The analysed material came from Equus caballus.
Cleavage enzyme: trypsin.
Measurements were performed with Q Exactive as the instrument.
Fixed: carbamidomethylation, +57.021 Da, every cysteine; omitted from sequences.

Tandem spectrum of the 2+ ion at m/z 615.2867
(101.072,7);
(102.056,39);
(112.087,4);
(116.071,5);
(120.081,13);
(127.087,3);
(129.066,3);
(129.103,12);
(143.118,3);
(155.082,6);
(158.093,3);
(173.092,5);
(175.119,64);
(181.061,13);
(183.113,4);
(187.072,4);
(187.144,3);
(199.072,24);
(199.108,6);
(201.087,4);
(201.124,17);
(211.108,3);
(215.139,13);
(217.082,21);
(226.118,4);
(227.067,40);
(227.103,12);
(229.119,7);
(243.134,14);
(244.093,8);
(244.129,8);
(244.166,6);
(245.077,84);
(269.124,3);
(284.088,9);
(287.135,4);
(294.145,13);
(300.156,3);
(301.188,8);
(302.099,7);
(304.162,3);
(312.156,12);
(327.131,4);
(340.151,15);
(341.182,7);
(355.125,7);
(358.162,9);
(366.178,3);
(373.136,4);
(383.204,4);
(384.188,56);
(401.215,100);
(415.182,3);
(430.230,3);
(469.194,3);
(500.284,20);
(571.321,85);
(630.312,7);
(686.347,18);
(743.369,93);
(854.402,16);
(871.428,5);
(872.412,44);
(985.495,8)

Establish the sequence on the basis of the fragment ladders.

Taking the precursor at m/z 615.2867 with its charge of 2+, we get a neutral mass of 1228.559 Da.

Start at 19.018 (water plus a proton) and follow the y series from the C-terminus:
y1 175.119: +156.101 = R
y2 304.162: +129.043 = E
y3 401.215: +97.053 = P
y4 500.284: +99.069 = V
y5 571.321: +71.037 = A
y6 686.347: +115.026 = D
y7 743.369: +57.022 = G
y8 872.412: +129.043 = possibly E
y9 985.495: +113.083 = L/I
Taking the last y ion from MH+ leaves 244.07 = possibly D + E, or M(+15.99) + P

Series: b; read from: N-terminus; start: a proton (1.007):
b2 245.077: +244.070 = possibly D + E, or M(+15.99) + P
b3 358.162: +113.085 = L/I

These steps get as far as [gap 244.070]L[gap 129.043]GDAVPER, leaving the gaps open. L is written for L/I.

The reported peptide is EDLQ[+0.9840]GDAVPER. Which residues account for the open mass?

244.070: ED, 244.070 by calculation
129.043: Q[+0.9840], 129.043 by calculation
The peptide's calculated mass is 1228.557 Da.

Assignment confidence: almost certain, 99%
Ions assigned:
175.119  y1
304.162  y2
401.215  y3
500.284  y4
571.321  y5
686.347  y6
743.369  y7
872.412  y8
985.495  y9
245.077  b2
358.162  b3
158.093  y1-NH3
287.135  y2-NH3
383.204  y3-H2O
384.188  y3-NH3
854.402  y8-H2O
227.067  b2-H2O
340.151  b3-H2O
469.194  b4-H2O
102.056  a1
217.082  a2
187.072  Q[+0.9840]G internal
199.108  PE-CO internal
201.124  DL-CO internal
215.139  LQ[+0.9840]-CO internal
227.103  PE internal
229.119  DL internal
243.134  LQ[+0.9840] internal
244.093  GDA internal
300.156  LQ[+0.9840]G internal
302.099  Q[+0.9840]GD internal
373.136  Q[+0.9840]GDA internal
415.182  DLQ[+0.9840]G internal
112.087  imm. R-NH3